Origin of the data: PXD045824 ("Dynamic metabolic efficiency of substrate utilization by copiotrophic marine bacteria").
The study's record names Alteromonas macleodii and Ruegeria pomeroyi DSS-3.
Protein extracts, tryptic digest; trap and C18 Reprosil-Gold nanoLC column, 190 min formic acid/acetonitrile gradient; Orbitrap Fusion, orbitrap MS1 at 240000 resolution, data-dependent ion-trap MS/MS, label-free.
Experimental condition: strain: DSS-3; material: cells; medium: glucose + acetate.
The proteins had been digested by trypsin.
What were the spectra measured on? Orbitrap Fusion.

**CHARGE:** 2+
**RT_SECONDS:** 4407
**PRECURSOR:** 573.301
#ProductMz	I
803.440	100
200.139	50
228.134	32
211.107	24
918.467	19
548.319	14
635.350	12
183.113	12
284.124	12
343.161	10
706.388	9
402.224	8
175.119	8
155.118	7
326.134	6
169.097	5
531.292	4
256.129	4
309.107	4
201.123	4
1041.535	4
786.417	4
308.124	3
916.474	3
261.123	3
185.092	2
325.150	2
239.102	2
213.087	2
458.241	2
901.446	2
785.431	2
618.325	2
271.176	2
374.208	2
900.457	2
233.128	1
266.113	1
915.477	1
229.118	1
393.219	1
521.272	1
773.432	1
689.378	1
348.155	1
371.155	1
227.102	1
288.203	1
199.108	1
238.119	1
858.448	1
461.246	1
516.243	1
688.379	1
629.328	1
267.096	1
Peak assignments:
175.12	y1 +R
288.20	y2 +L
548.32	y4 +PY
635.35	y5 +S
706.39	y6 +A
803.44	y7 +P
402.22	y7²⁺
918.47	y8 +D
228.13	b2 +NL
343.16	b3 +D
271.18	y2-NH3
531.29	y4-NH3
618.33	y5-NH3
688.38	y6-H2O
785.43	y7-H2O
786.42	y7-NH3
393.22	y7-H2O²⁺
900.46	y8-H2O
901.45	y8-NH3
211.11	b2-NH3
325.15	b3-H2O
326.13	b3-NH3
200.14	a2
169.10	internal PA
185.09	internal SP
201.12	internal LD-CO
213.09	internal DP
229.12	internal LD
233.13	internal PY-CO
238.12	internal PAS-H2O
256.13	internal PAS
261.12	internal PY
284.12	internal DPA
348.16	internal SPY
371.16	internal DPAS
374.21	internal PYL
516.24	internal PASPY
629.33	internal PASPYL
Interpretation: NLDPASPYLR - 99%
PTMs: none
Formula: C51H80N14O16
Calculated monoisotopic mass: 1144.5877 Da
Cleavages seen: 7 of 9
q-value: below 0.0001
From protein: Homoserine O-acetyltransferase (metAA, Q5LSN6)
Taxon: Ruegeria pomeroyi
Precursor neutral mass: 1144.587 Da